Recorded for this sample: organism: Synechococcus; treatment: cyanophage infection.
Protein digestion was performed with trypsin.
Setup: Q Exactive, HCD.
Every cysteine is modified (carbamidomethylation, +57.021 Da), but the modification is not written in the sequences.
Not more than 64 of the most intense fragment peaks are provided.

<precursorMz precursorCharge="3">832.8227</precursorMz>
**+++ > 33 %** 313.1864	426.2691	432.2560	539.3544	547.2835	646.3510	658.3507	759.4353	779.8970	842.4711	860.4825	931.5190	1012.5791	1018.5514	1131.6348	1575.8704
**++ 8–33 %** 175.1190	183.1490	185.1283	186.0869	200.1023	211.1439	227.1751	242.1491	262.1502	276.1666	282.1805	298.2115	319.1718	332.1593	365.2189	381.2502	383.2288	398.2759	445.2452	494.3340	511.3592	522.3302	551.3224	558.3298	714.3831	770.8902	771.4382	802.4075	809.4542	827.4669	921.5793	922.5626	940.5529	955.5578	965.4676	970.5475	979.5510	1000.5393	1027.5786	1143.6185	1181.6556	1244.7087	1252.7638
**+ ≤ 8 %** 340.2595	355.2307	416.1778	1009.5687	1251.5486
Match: IAQLIPLATPAYLLSATLVDLGSR
P(correct): 0.99
Monoisotopic mass: 2495.4363 Da | Matched intensity: 74% | Measured neutral mass: 2495.446 Da | Residues whose order the peaks leave open: I1-A2, P6-T9, P10-Y12
Peak assignments:
- y1, 175.1190
- y2, 262.1502
- y3, 319.1718
- y4, 432.2560
- y5, 547.2835
- y6, 646.3510
- y7, 759.4353
- y8, 860.4825
- y9, 931.5190
- y10, 1018.5514
- y11, 1131.6348
- y12, 1244.7087
- y15, 1575.8704
- y19(2+), 979.5510
- b2, 185.1283
- b3, 313.1864
- b4, 426.2691
- b5, 539.3544
- b9, 921.5793
- y8-18, 842.4711
- y10-18, 1000.5393
- y19-18(2+), 970.5475
- y20-17(2+), 1027.5786
- b5-17, 522.3302
- a4, 398.2759
- a5, 511.3592
- int(IP-28), 183.1490
- int(AQ), 200.1023
- int(IP), 211.1439
- int(LI), 227.1751
- int(QL), 242.1491
- int(PLA), 282.1805
- int(PAY), 332.1593
- int(QLI), 355.2307
- int(PLAT), 383.2288
- int(PAYL), 445.2452
- int(PAYLL), 558.3298